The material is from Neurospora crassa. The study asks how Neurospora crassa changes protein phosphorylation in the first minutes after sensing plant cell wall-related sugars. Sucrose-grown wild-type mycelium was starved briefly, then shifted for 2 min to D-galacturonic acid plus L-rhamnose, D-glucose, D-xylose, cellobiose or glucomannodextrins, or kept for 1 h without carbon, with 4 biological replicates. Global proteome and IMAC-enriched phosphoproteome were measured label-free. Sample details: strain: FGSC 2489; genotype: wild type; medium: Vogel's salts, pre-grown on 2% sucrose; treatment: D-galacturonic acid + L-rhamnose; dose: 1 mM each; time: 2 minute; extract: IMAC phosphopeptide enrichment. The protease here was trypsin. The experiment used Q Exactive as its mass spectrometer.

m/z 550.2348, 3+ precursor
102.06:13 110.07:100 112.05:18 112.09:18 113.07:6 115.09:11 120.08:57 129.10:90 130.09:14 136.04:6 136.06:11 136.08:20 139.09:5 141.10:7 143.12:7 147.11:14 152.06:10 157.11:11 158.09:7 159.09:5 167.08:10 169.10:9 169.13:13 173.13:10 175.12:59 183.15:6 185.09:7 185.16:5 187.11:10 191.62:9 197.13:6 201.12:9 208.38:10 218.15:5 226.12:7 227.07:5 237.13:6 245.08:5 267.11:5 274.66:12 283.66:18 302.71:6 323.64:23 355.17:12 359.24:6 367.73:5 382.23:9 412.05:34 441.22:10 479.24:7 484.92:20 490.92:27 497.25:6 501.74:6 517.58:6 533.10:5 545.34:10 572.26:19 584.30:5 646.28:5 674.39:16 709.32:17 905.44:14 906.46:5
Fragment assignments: 175.12 is y1, 441.22 is y3, 572.26 is y4, 709.32 is y5, 355.17 is y5++, 905.44 is y7, 157.11 is b2++, 158.09 is y1-NH3, 382.23 is b3-H3PO4, 191.62 is b3-H3PO4++, 646.28 is b5-H3PO4, 323.64 is b5-H3PO4++, 517.58 is p-H3PO4+++, 102.06 is immonium E, 110.07 is immonium H, 112.09 is immonium R-NH3
Candidate: RRS(+79.97)PS(+79.97)PVHMHER (99%)
Mods: phosphorylation on S3 and phosphorylation on S5; Elemental formula: C61H103N25O23P2S; Monoisotopic mass: 1647.6855 Da; Error: -1.8 ppm; Explained intensity: 36%; Cleavages seen: 6 of 11; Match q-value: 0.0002; Protein match: DUF8035 domain-containing protein (NCU00627, Q7SI25); Residues: 80-91; Organism: Neurospora crassa; Observed mass: 1647.683 Da